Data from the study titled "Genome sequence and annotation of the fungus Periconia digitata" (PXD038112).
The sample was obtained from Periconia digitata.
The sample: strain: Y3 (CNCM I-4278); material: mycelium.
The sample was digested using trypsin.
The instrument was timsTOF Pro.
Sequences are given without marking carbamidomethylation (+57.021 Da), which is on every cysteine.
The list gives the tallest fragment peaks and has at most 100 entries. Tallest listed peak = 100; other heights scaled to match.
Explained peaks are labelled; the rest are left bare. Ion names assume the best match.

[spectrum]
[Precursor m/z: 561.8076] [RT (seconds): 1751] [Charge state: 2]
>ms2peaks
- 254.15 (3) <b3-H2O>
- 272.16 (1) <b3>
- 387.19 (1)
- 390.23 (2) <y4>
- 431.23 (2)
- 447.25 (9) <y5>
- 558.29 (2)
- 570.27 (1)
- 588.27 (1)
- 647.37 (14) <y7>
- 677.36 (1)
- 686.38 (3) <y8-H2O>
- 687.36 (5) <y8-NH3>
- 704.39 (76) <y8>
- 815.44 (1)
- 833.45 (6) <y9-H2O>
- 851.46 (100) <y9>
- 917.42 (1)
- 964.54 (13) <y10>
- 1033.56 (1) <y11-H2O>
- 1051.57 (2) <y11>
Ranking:
* ASIFGSLGGSVK | 0.99
PTMs: none; Elemental formula: C50H83N13O16; Theoretical neutral mass: 1121.6081 Da; Precursor error: -6.6 ppm; Bond coverage: 7 of 11; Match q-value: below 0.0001; From protein: PH domain-containing protein (PDIGIT_LOCUS1095, A0A9W4U303); Location: 574-585; Species: Periconia digitata